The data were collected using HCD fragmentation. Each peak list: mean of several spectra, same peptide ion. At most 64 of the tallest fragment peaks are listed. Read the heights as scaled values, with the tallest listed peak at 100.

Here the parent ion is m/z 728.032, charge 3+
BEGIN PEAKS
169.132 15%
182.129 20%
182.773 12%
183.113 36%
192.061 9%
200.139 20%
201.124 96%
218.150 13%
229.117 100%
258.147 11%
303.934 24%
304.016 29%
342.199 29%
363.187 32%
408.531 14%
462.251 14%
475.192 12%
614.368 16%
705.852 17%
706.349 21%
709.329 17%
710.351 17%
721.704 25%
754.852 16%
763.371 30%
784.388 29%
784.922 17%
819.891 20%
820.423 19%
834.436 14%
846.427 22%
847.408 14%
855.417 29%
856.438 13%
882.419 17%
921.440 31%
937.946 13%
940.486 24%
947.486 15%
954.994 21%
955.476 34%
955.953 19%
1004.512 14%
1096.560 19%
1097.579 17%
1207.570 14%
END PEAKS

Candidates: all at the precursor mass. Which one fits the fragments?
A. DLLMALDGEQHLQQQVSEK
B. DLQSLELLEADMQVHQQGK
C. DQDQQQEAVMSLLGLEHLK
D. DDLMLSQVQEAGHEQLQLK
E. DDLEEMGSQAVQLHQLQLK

Candidate A. How many b and y ions does each candidate match? 10 for A, 2 for B, 0 for C, 1 for D and 0 for E.

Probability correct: 0.99
Peak labels: y3+ (363.19) | y4+ (462.25) | y7+ (846.43) | y9+ (1096.56) | y12++ (705.85) | y13++ (763.37) | y14++ (819.89) | y15++ (855.42) | b2+ (229.12) | b3+ (342.20) | y2-H2O+ (258.15) | y10-NH3+ (1207.57) | y13-NH3++ (754.85) | a2+ (201.12) | y12++ 13C (706.35) | y9+ 13C (1097.58)